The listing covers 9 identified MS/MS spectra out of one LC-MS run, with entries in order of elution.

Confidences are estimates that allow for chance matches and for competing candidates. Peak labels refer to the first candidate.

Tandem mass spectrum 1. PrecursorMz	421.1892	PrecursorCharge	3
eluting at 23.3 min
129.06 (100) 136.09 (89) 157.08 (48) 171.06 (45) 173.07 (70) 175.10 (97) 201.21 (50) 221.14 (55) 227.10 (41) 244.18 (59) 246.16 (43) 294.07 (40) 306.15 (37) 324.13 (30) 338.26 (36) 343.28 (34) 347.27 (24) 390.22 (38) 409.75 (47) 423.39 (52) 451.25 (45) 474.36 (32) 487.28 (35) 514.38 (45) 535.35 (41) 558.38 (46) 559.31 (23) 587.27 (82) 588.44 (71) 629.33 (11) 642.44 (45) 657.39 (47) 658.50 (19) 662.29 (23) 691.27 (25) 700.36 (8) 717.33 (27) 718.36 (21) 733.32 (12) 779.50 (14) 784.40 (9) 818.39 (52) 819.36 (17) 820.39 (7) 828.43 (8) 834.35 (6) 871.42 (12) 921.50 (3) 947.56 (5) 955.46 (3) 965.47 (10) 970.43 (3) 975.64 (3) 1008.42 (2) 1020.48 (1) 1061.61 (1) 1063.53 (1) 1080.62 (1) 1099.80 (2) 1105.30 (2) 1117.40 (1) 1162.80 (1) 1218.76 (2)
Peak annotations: 175.10 is y1 +R, 246.16 is y2 +A, 338.26 is y5++ +YYC, 423.39 is y7++ +AV, 1061.61 is y9 +DT, 201.21 is b2 +AE, 587.27 is b6, 294.07 is b6++, 157.08 is y1-H2O, 828.43 is y7-NH3, 535.35 is b10-H2O++, 173.07 is a2, 136.09 is imm. Y
Best hit: AEDTAVYYCAR (prob. 0.90)

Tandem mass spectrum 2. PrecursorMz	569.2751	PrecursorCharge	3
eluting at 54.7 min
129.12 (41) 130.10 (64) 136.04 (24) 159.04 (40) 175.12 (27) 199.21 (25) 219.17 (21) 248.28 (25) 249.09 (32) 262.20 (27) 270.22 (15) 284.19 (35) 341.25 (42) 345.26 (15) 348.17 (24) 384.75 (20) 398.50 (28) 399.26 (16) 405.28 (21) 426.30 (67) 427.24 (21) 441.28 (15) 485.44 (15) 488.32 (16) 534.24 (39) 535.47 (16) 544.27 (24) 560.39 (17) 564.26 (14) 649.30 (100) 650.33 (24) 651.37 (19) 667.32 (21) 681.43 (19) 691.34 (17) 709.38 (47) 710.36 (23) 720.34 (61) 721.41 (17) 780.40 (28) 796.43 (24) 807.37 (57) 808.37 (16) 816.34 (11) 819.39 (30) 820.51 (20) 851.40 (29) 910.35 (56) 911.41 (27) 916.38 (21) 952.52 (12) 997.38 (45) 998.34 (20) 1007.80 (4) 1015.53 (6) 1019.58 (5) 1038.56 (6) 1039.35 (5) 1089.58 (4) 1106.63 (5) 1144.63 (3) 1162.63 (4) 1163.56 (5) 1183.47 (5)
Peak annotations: 175.12 is y1 +R, 405.28 is y3 +VM, 534.24 is y4 +E, 649.30 is y5 +D, 720.34 is y6 +A, 807.37 is y7 +S, 910.35 is y8 +C, 997.38 is y9 +S, 1183.47 is y10 +W, 426.30 is b4, 262.20 is b5++ +P, 709.38 is b6 +W, 796.43 is b7 +S, 691.34 is b6-H2O, 441.28 is b8-H2O++, 681.43 is a6, 159.04 is imm. W, 427.24 is b4 isotope, 650.33 is y5 isotope, 710.36 is b6 isotope, 721.41 is y6 isotope, 808.37 is y7 isotope, 911.41 is y8 isotope, 998.34 is y9 isotope
Best hit: VRGLPWSCSADEVMR (prob. 0.90)

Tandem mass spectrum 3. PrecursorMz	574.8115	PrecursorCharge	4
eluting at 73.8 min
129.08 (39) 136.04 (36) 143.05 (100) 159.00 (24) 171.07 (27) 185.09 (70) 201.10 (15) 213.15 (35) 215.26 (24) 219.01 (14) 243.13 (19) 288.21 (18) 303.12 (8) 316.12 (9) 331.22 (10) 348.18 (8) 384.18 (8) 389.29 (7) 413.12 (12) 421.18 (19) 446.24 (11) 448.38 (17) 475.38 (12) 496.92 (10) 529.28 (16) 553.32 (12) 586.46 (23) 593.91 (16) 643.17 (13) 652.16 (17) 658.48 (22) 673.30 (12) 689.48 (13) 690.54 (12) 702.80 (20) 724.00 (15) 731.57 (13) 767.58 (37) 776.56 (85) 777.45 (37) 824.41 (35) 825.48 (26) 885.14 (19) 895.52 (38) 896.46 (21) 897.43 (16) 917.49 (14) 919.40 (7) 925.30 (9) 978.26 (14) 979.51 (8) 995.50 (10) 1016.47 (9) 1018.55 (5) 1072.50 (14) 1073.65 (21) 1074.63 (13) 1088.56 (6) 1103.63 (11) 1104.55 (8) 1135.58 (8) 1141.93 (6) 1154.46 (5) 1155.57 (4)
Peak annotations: 475.38 is y4, 303.12 is y5++ +E, 767.58 is y6 +Y, 384.18 is y6++, 824.41 is y7 +G, 895.52 is y8 +A, 448.38 is y8++, 885.14 is y16++, 978.26 is y17++ +W, 213.15 is b2 +VL, 652.16 is b11++, 129.08 is y1-H2O, 586.46 is y5-H2O, 185.09 is a2, 136.04 is imm. Y, 159.00 is imm. W, 896.46 is y8 isotope
Best hit: VLEWIDDKGVFVAGYESLKK (prob. 0.99)
Molecular formula: C108H166N24O31
Bonds covered: 9 of 19
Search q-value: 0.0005

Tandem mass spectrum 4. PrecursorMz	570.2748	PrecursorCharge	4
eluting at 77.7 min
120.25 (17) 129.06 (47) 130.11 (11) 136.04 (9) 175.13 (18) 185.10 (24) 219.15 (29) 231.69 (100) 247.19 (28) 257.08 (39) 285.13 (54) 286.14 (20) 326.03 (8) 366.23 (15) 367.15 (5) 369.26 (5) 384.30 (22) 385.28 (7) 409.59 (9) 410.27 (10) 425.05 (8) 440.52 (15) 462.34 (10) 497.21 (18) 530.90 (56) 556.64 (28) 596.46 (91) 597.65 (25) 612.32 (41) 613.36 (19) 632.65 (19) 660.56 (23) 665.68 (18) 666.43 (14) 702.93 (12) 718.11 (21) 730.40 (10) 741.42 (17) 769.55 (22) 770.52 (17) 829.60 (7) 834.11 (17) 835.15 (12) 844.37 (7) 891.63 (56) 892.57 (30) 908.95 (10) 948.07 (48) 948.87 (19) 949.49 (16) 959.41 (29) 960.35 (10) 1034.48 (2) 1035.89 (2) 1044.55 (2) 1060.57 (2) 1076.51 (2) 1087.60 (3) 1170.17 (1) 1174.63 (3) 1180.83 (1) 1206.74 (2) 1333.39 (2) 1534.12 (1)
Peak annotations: 175.13 is y1 +R, 462.34 is y3 +MR, 231.69 is y3++, 1060.57 is y8, 530.90 is y8++, 596.46 is y9++ +M, 660.56 is y10++ +K, 718.11 is y11++ +D, 769.55 is y12++ +C, 834.11 is y13++ +E, 556.64 is y13+++, 891.63 is y14++ +D, 948.07 is y15++ +L, 632.65 is y15+++, 665.68 is y16+++ +V, 285.13 is b2 +HF, 384.30 is b3 +V, 497.21 is b4 +L, 612.32 is b5 +D, 741.42 is b6 +E, 844.37 is b7 +C, 959.41 is b8 +D, 1087.60 is b9 +K, 666.43 is b11++ +ML, 908.95 is b15++, 1174.63 is y9-NH3, 366.23 is b3-H2O, 257.08 is a2, 120.25 is imm. F, 367.15 is b3-H2O isotope, 385.28 is b3 isotope, 613.36 is b5 isotope, 960.35 is b8 isotope
Best hit: HFVLDECDKMLEQLDMRR (prob. 0.90)

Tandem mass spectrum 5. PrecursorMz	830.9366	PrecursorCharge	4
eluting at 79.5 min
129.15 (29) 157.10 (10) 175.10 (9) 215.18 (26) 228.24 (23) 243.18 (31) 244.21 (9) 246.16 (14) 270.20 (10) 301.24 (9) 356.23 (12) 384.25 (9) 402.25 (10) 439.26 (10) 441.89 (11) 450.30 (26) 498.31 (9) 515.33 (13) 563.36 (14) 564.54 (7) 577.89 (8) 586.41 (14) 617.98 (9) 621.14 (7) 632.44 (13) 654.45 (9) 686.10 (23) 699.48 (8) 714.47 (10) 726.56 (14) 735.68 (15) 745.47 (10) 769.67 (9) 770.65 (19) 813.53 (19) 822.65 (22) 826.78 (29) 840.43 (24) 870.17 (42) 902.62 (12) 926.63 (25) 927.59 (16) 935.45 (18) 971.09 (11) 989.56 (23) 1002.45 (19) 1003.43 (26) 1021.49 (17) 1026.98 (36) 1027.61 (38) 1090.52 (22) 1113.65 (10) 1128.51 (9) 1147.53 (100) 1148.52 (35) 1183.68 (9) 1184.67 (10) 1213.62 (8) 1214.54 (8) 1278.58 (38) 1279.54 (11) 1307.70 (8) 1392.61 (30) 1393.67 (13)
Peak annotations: 632.44 is y6, 745.47 is y7 +L, 441.89 is y8++ +H, 1307.70 is y12, 870.17 is y16++, 926.63 is y17++ +L, 989.56 is y28+++, 1026.98 is y29+++ +L, 243.18 is b2 +LE, 356.23 is b3 +L, 1128.51 is b11, 621.14 is b12++ +L, 686.10 is b13++ +E, 735.68 is b14++ +V, 935.45 is b26+++, 129.15 is y1-H2O, 301.24 is y3-NH3, 215.18 is a2, 1213.62 is a12, 654.45 is y12++ or b6-H2O, 826.78 is parent-H2O++++
Best hit: LELSDNRVSGGLEVLAEKCPNLTHLNLSGNK (prob. 0.90)

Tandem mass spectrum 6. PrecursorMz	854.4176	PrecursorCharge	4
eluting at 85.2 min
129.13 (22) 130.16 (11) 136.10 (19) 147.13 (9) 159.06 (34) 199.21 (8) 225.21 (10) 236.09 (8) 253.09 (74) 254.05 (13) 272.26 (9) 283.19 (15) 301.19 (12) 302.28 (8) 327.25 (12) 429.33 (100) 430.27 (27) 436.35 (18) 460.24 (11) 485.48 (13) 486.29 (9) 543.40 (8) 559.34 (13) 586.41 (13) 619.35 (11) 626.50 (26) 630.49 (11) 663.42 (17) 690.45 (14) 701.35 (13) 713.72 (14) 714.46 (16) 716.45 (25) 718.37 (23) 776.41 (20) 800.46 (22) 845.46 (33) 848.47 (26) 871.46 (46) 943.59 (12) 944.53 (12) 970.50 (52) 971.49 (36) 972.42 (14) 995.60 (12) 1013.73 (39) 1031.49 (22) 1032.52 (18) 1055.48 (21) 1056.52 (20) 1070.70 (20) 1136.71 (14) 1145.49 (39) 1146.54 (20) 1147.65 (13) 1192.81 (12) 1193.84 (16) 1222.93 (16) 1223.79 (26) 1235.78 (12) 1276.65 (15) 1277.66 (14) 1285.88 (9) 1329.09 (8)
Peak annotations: 147.13 is y1 +K, 429.33 is y4 +PGK, 716.45 is y7 +CAI, 845.46 is y8 +E, 1031.49 is y9 +W, 1145.49 is y10 +N, 1276.65 is y11 +M, 253.09 is b2 +DH, 701.35 is b6, 800.46 is b7 +V, 871.46 is b8 +A, 436.35 is b8++, 970.50 is b9 +V, 1013.73 is b19++, 1192.81 is b22++ +LMN, 1285.88 is b23++ +W, 129.13 is y1-H2O, 225.21 is a2, 159.06 is imm. W, 430.27 is y4 isotope, 971.49 is b9 isotope, 1032.52 is y9 isotope, 1146.54 is y10 isotope, 1277.66 is y11 isotope
Best hit: DHPFGFVAVPTKNPDGTMNLMNWECAIPGKK (prob. 0.90)

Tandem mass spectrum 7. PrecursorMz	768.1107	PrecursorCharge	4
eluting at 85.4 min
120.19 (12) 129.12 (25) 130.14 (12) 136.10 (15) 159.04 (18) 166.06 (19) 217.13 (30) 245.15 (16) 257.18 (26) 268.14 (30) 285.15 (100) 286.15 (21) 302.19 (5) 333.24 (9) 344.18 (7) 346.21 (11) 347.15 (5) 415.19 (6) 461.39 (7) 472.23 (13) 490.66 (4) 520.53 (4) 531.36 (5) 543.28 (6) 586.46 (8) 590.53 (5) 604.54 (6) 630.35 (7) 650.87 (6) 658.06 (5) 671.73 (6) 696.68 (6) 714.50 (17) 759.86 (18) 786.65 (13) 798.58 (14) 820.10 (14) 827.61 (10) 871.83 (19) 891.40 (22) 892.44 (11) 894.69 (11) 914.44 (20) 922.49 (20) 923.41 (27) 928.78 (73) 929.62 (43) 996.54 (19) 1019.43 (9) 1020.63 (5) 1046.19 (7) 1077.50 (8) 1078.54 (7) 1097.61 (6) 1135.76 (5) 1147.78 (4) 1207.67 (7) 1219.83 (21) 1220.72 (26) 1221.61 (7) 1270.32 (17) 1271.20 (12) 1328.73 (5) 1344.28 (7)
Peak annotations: 333.24 is y3 +GEK, 461.39 is y4 +K, 590.53 is y5 +E, 891.40 is y7 +DW, 1077.50 is y8 +W, 1220.72 is y21++, 285.15 is b2 +FH, 630.35 is b5 +PFT, 472.23 is b8++ +PCI, 714.50 is b13++, 871.83 is b16++ +DSI, 923.41 is b17++ +C, 1147.78 is b20++ +FWD, 827.61 is b21+++ +W, 129.12 is y1-H2O, 1207.67 is y9-NH3, 1019.43 is y17-H2O++, 996.54 is b9-H2O, 914.44 is b17-H2O++, 257.18 is a2, 120.19 is imm. F, 159.04 is imm. W, 892.44 is y7 isotope, 1078.54 is y8 isotope
Best hit: FHPFTPCIAVADKDSICFWDWEKGEK (prob. 0.90)

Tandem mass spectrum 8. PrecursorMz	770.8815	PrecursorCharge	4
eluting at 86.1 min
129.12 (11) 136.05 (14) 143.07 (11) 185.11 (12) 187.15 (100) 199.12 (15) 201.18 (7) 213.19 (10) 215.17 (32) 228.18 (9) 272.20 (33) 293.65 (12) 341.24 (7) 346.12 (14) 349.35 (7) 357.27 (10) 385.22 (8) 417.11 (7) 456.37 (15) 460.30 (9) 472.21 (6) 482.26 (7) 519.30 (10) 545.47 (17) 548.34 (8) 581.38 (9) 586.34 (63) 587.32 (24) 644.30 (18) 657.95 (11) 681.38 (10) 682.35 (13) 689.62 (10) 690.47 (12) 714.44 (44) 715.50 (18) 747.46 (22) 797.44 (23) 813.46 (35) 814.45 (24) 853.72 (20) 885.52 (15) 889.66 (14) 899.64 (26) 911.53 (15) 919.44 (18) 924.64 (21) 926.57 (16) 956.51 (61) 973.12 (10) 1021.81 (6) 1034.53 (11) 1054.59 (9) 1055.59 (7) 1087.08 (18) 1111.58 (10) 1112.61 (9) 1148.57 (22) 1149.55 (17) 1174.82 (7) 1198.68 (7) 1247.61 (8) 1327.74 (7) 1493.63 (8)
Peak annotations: 519.30 is y4, 919.44 is y8, 460.30 is y8++, 1034.53 is y9 +D, 1148.57 is y10 +N, 1247.61 is y11 +V, 1493.63 is y13 +DM, 747.46 is y13++, 853.72 is y15++ +LV, 924.64 is y17++ +AA, 1174.82 is y21++, 899.64 is y24+++ +YGK, 956.51 is y26+++ +GL, 215.17 is b2 +TL, 272.20 is b3 +G, 385.22 is b4 +L, 548.34 is b5 +Y, 129.12 is y1-H2O, 187.15 is a2, 357.27 is a4, 136.05 is imm. Y, 1149.55 is y10 isotope
Best hit: TLGLYGKDQQEAALVDMVNDGVEDLRCK (prob. 0.90)

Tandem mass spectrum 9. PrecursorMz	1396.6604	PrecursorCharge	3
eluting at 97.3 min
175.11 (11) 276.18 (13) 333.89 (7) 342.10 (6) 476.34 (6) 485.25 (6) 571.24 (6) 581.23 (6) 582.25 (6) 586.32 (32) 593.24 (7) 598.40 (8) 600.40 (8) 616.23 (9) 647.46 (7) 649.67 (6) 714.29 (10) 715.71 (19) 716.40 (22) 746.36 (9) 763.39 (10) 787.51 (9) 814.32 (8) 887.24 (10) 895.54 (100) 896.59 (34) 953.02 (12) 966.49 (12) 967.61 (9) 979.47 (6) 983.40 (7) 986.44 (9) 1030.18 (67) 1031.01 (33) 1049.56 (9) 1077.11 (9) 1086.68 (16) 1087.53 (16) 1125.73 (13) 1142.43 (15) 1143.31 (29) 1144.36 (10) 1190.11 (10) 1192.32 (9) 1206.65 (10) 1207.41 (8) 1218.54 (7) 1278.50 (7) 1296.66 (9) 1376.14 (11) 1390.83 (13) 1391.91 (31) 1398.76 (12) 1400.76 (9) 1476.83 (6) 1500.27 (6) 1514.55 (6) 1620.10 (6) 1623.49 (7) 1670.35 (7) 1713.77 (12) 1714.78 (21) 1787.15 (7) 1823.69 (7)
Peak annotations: 175.11 is y1 +R, 276.18 is y2 +T, 476.34 is y4 +AE, 986.44 is y9, 895.54 is y16++, 1030.18 is y19++ +PGD, 1086.68 is y20++ +L, 1143.31 is y21++ +I, 1713.77 is y30++, 1787.15 is y31++ +F, 616.23 is b7, 763.39 is b8 +F, 1125.73 is y10-NH3, 342.10 is b4-H2O, 598.40 is b7-H2O, 746.36 is b8-NH3, 1142.43 is y10 or b21++, 1390.83 is parent-H2O+++
Best hit: SNTGGQAFPQCVFDHWQILPGDPFDNSSRPSQVVAETR (prob. 0.90)

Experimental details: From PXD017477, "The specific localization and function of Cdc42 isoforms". Sampled organism(s): Homo sapiens. The sample: strain: HEK; material: cell lysate; extract: GFP-Trap immunoprecipitation, on-bead trypsin/LysC digest; time: 2 days after transfection. Protease for the digest: trypsin. Setup: Orbitrap Fusion, HCD. Fragment m/z values are accurate only to about 0.5.